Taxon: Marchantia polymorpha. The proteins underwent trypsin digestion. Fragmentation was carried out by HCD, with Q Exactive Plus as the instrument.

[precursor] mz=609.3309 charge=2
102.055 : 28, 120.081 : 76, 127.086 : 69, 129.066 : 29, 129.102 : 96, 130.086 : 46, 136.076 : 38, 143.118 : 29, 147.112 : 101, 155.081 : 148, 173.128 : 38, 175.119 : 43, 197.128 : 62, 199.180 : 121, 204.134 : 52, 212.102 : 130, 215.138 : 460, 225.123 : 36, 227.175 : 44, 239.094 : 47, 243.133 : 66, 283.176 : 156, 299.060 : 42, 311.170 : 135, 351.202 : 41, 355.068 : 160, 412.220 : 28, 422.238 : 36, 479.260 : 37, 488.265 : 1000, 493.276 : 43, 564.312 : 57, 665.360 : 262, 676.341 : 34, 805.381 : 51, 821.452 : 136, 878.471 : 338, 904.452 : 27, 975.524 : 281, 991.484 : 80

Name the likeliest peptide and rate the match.
EIPGGVTAAAGFK (prob. 0.99)

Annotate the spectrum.
102.06 (a1) | 120.08 (imm F) | 127.09 (PG-CO internal) | 129.07 (AG internal) | 129.10 (y1-H2O) | 130.09 (y1-NH3) | 147.11 (y1) | 155.08 (PG internal) | 212.10 (PGG internal) | 215.14 (a2) | 225.12 (b2-H2O) | 243.13 (b2) | 311.17 (PGGV internal) | 351.20 (y3) | 412.22 (PGGVT internal) | 422.24 (y4) | 479.26 (y11-H2O^2) | 488.27 (y11^2) | 493.28 (y5) | 564.31 (y6) | 665.36 (y7) | 821.45 (y9) | 878.47 (y10) | 975.52 (y11)

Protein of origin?
Arginine biosynthesis bifunctional protein ArgJ, chloroplastic (AXG93_1502s1210, A0A176WEK2), residues 94 to 106.

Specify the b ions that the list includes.
b2.